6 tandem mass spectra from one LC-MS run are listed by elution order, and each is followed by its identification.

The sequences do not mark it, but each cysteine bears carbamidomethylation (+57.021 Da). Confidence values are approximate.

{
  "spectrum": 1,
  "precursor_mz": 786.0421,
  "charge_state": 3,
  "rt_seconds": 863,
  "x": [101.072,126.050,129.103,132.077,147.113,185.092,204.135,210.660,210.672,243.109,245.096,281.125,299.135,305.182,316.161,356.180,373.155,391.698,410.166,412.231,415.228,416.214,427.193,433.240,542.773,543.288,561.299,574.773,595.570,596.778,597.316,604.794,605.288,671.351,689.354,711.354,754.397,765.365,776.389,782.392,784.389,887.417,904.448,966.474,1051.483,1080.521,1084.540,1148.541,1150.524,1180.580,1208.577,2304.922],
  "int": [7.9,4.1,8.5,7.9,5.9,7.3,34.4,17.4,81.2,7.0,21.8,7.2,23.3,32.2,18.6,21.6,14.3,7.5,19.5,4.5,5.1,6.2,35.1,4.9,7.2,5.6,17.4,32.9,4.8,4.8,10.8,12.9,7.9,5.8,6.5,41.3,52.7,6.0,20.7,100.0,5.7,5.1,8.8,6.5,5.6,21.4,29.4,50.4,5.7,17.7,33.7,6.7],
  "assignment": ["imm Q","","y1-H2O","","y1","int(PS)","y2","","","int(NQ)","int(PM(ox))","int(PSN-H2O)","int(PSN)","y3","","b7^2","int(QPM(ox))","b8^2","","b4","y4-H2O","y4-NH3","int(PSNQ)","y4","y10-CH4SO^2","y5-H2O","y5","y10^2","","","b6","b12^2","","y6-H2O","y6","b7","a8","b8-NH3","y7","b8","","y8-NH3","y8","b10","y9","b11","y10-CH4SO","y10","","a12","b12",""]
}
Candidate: RPASANNAPSNQPM(ox)QSQQQTGK
Estimated probability: 99%
Matched intensity: 80% | Bond coverage: 16 of 21 | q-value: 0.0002 | Residues whose order the peaks leave open: R1-S4, A5-N6, P9-S10

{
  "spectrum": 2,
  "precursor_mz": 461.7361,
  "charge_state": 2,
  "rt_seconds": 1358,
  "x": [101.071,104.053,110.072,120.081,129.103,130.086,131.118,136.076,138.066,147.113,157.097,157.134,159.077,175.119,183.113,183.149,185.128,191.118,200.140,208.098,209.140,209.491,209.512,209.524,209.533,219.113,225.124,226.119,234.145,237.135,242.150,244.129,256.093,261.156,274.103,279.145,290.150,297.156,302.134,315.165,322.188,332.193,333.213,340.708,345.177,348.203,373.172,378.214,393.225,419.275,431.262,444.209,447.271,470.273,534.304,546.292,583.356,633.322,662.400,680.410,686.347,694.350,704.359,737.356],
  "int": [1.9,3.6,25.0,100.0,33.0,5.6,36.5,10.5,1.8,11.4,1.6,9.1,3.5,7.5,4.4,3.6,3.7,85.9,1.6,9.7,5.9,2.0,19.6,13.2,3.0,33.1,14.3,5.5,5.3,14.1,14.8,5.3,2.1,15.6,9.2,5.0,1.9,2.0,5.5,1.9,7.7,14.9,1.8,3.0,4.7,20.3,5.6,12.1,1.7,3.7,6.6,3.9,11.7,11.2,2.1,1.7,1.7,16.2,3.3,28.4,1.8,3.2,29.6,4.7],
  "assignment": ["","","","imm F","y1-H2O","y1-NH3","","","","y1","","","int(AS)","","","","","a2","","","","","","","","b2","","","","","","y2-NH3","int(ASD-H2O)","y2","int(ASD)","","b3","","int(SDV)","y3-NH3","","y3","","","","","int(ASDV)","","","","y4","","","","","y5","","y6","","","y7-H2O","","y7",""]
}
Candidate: AFASDVANK
Estimated probability: 99%
Matched intensity: 53% | Bond coverage: 7 of 8 | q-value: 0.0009 | Residues whose order the peaks leave open: A1-F2

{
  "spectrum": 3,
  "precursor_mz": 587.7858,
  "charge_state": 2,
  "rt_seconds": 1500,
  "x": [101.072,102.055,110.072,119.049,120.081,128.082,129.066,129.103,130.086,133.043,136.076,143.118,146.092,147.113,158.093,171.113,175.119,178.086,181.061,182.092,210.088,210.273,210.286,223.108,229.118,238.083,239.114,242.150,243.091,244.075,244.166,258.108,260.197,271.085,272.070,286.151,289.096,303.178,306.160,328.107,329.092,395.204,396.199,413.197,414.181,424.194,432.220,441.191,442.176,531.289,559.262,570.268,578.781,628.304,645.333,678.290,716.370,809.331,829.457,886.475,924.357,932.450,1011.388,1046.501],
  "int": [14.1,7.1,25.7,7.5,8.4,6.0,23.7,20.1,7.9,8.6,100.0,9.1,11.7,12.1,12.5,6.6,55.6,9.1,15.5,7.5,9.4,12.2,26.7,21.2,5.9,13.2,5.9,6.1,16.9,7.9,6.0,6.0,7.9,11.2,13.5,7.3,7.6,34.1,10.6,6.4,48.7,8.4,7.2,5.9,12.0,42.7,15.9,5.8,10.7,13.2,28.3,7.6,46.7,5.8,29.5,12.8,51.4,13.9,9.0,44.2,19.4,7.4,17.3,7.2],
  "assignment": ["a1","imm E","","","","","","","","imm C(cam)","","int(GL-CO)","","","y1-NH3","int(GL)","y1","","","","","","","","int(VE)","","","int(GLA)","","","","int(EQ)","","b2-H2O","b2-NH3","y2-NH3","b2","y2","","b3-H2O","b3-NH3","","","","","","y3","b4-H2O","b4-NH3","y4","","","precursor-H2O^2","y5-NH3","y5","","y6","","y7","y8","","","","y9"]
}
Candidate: QCGLANVEQR
Estimated probability: 99%
Matched intensity: 46% | Bond coverage: 9 of 9 | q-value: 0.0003 | Residues whose order the peaks leave open: none

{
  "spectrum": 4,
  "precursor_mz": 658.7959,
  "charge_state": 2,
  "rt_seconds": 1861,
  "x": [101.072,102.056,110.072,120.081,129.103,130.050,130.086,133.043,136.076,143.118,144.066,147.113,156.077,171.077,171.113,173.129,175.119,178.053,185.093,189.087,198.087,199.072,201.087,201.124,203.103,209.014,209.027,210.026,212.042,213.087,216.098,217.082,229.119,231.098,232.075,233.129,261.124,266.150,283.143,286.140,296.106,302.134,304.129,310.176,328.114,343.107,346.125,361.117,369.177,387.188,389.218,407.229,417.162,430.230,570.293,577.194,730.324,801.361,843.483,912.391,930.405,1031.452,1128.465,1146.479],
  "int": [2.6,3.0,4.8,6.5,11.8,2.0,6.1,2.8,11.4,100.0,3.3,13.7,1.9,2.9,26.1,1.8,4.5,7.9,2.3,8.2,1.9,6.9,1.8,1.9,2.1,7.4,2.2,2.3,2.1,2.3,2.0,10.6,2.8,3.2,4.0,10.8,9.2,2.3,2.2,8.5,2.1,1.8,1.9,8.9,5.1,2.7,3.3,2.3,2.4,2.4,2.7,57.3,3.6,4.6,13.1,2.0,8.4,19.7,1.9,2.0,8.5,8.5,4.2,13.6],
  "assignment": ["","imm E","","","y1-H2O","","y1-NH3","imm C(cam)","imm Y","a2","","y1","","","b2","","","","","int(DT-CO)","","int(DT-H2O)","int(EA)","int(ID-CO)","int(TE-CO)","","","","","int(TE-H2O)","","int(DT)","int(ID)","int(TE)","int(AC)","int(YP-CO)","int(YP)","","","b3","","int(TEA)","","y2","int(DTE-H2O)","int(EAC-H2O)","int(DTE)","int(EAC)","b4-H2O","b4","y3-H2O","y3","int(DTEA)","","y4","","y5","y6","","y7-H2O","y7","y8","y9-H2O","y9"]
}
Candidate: GIDTEACYPYK
Estimated probability: 99%
Matched intensity: 85% | Bond coverage: 9 of 10 | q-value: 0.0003 | Residues whose order the peaks leave open: G1-I2

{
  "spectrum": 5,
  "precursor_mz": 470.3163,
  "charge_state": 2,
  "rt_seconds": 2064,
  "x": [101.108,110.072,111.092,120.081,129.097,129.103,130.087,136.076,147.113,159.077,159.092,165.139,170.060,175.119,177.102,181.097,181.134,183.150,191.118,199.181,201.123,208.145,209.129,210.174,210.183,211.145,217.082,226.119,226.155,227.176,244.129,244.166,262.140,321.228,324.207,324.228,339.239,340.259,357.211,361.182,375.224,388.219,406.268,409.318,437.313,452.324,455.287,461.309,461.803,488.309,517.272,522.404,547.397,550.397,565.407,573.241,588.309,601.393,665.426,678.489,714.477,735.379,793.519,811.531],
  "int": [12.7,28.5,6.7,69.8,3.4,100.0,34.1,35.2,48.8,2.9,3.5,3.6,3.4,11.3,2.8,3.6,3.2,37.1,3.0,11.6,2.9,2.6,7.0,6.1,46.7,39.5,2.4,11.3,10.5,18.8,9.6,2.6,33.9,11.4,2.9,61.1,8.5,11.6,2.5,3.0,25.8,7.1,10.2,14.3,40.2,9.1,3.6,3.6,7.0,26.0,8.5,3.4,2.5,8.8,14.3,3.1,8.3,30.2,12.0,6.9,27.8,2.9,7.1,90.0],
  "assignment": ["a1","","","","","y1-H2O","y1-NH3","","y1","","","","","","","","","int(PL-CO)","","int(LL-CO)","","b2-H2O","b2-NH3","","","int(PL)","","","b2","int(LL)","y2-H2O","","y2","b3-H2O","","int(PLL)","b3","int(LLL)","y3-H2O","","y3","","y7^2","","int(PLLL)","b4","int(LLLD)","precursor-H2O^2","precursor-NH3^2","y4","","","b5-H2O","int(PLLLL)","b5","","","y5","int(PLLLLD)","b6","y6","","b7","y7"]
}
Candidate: KPLLLLDK
Estimated probability: 99%
Matched intensity: 72% | Bond coverage: 7 of 7 | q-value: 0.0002 | Residues whose order the peaks leave open: none

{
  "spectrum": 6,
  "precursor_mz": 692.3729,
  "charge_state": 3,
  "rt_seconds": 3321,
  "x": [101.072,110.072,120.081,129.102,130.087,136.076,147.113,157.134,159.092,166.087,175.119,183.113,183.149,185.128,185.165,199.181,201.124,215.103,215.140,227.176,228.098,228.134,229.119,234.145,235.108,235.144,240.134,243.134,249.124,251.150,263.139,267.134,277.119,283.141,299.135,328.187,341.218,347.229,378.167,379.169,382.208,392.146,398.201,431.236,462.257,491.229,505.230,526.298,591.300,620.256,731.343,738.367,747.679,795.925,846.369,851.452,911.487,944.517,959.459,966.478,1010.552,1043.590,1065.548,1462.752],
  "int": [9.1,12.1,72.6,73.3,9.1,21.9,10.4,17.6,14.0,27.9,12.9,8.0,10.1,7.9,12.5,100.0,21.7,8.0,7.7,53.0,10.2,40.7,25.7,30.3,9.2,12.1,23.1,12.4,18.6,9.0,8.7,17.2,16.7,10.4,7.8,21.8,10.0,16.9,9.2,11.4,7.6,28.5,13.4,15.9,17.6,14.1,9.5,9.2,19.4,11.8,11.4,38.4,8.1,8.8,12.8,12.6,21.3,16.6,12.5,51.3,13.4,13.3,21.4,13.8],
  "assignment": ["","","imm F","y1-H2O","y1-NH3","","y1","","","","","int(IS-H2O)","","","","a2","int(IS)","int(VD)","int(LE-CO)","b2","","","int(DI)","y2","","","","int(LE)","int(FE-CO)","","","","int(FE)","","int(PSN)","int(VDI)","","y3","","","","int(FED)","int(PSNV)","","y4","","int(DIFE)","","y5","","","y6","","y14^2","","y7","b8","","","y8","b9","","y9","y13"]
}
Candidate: ILEEKPSNVVDIFEDISK
Estimated probability: 99%
Matched intensity: 63% | Bond coverage: 13 of 17 | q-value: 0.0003 | Residues whose order the peaks leave open: P6-N8

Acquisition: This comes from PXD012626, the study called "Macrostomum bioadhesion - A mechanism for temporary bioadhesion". The sample originates from Macrostomum lignano. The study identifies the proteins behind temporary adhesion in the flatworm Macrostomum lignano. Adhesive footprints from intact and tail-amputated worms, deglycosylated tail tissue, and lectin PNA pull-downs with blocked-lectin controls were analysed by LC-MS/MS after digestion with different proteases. Recorded for this sample: strain: DV1; material: tail tissue; extract: deglycosylated. Digested with trypsin. Mass spectrometer Q Exactive, fragmentation HCD.